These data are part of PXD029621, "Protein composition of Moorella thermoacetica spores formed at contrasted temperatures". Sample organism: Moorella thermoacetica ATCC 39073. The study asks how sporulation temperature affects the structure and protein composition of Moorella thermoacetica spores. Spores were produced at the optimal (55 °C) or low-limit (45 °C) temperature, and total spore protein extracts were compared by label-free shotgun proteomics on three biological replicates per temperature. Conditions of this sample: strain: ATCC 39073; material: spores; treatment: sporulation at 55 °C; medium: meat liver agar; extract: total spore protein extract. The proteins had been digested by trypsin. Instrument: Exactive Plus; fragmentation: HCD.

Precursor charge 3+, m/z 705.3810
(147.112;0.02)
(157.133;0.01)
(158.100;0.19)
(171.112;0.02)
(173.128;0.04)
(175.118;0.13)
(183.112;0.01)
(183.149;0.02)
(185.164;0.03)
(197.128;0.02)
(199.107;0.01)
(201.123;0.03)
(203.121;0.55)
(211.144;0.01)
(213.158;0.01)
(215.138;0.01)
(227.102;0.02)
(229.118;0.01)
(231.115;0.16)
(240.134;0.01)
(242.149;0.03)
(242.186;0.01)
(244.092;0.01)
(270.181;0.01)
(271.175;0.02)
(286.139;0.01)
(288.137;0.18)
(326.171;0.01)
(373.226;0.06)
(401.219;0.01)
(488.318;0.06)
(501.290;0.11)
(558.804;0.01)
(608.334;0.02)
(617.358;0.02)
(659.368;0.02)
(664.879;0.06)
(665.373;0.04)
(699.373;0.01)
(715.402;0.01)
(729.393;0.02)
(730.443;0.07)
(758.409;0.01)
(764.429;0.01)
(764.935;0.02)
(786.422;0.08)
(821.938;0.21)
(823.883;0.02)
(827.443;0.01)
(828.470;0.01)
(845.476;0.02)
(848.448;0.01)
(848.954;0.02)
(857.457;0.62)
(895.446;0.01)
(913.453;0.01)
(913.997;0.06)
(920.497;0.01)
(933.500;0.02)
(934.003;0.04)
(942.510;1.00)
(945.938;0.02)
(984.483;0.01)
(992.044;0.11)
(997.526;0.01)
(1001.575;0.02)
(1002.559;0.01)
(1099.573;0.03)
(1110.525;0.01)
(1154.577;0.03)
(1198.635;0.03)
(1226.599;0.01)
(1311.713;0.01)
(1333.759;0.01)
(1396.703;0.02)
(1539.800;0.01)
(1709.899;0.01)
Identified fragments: 175.118 y_1, 488.318 y_4, 617.358 y_5, 730.443 y_6, 845.476 y_7, 1001.575 y_8, 501.290 y_8²⁺, 558.804 y_9²⁺, 608.334 y_10²⁺, 664.879 y_11²⁺, 729.393 y_12²⁺, 786.422 y_13²⁺, 821.938 y_14²⁺, 857.457 y_15²⁺, 913.997 y_16²⁺, 942.510 y_17²⁺, 992.044 y_18²⁺, 231.115 b_2, 288.137 b_3, 401.219 b_4, 271.175 y_2-NH3, 1099.573 y_9-NH3, 1198.635 y_10-NH3, 1311.713 y_11-NH3, 848.448 y_15-H2O²⁺, 848.954 y_15-NH3²⁺, 933.500 y_17-H2O²⁺, 934.003 y_17-NH3²⁺, 203.121 a_2, 373.226 a_4, 699.373 precursor-H2O³⁺, 171.112 internal GI, 173.128 internal TV-CO, 183.112 internal TV-H2O, 185.164 internal LV-CO, 201.123 internal TV, 213.158 internal LV, 229.118 internal DL, 242.149 internal GIA, 244.092 internal NE, 270.181 internal VGI
Match: MVGIAANELVDRDLETVLR, 0.99
Modified residues: none | Chemical formula: C90H156N26O30S | Calculated monoisotopic mass: 2113.1201 Da | Mass error: +0.5 ppm | Bond coverage: 16 of 18 | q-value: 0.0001 | Measured neutral mass: 2113.121 Da | Order not fixed by the main ion series: T16-L18